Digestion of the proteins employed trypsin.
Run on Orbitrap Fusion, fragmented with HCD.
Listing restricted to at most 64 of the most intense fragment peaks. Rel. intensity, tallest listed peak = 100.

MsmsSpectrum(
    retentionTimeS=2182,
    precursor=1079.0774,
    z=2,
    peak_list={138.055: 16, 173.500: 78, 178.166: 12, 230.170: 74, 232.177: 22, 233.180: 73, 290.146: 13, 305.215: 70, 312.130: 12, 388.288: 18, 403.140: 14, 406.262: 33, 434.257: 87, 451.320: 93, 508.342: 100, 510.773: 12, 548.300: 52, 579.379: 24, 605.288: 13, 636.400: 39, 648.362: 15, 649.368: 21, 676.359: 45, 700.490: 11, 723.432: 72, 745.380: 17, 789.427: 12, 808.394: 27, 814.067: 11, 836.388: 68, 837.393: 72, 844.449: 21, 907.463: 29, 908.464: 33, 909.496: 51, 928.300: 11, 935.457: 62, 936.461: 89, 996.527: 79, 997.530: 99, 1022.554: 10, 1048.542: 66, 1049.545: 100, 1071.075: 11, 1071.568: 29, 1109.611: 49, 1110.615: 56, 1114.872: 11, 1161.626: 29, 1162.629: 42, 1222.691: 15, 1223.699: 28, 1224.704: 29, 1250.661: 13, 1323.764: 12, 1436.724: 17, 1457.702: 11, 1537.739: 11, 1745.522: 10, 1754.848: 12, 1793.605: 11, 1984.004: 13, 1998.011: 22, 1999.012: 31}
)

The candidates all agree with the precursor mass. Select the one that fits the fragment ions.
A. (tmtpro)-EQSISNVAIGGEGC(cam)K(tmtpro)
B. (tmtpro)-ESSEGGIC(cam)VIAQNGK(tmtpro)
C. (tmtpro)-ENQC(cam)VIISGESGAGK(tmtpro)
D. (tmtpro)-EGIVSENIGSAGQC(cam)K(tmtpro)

C. Matched b and y ions per candidate: 3 for A, 3 for B, 16 for C and 2 for D.

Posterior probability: 0.99
Ions assigned: 508.34 [y2], 997.53 [y8 isotope], 451.32 [y1], 434.26 [b1], 996.53 [y8], 723.43 [y5], 837.39 [b4 isotope], 305.22 [cleaved tag], 836.39 [b4], 1048.54 [b6], 935.46 [b5], 1110.62 [y9 isotope], 548.30 [b2], 909.50 [y7], 1109.61 [y9], 676.36 [b3], 636.40 [y4], 406.26 [a1], 907.46 [a5], 1161.63 [b7], 808.39 [a4], 579.38 [y3], 1222.69 [y10], 648.36 [a3], 403.14 [int(NQC(cam))]